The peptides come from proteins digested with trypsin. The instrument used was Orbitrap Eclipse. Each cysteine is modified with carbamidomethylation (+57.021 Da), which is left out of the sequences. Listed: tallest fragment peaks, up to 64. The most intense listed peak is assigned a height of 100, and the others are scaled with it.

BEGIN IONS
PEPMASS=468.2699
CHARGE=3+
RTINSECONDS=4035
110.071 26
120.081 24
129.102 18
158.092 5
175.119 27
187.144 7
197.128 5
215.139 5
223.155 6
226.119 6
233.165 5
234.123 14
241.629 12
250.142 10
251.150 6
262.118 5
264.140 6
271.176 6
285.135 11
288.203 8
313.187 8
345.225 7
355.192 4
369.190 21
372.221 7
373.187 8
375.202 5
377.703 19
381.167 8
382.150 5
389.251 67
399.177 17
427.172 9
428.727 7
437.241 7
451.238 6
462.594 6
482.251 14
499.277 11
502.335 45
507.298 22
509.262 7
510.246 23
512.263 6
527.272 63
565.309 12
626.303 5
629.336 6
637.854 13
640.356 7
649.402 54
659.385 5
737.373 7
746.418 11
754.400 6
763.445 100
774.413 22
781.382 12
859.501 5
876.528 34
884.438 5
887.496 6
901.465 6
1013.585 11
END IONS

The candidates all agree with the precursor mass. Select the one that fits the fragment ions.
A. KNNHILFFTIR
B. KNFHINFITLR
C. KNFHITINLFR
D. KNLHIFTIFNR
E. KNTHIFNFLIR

KNFHINFITLR, option B.

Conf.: 0.99
Marked peaks:
| m/z | ion |
|---|---|
| 175.119 | y_1 |
| 288.203 | y_2 |
| 389.251 | y_3 |
| 502.335 | y_4 |
| 649.402 | y_5 |
| 763.445 | y_6 |
| 876.528 | y_7 |
| 1013.585 | y_8 |
| 507.298 | y_8 2+ |
| 637.854 | y_10 2+ |
| 527.272 | b_4 |
| 264.140 | b_4 2+ |
| 640.356 | b_5 |
| 754.400 | b_6 |
| 377.703 | b_6 2+ |
| 901.465 | b_7 |
| 451.238 | b_7 2+ |
| 158.092 | y_1-NH3 |
| 271.176 | y_2-NH3 |
| 372.221 | y_3-NH3 |
| 746.418 | y_6-NH3 |
| 859.501 | y_7-NH3 |
| 629.336 | y_10-NH3 2+ |
| 226.119 | b_2-NH3 |
| 373.187 | b_3-NH3 |
| 509.262 | b_4-H2O |
| 510.246 | b_4-NH3 |
| 737.373 | b_6-NH3 |
| 369.190 | b_6-NH3 2+ |
| 884.438 | b_7-NH3 |
| 499.277 | a_4 |
| 462.594 | precursor-NH3 3+ |
| 187.144 | int IT-CO |
| 197.128 | int IT-H2O |
| 215.139 | int IT |
| 223.155 | int HI-CO |
| 234.123 | int NF-CO |
| 251.150 | int HI |
| 262.118 | int NF |
| 285.135 | int FH |
| 375.202 | int INF |
| 399.177 | int NFH |
| 512.263 | int NFHI |
| 110.071 | imm(H) |
| 120.081 | imm(F) |
Probably mixed in: IAQIPVSEGYLGR (3+, m/z 468.26): b_3 313.187, y_3 345.225, y_5 565.309, y_7 781.382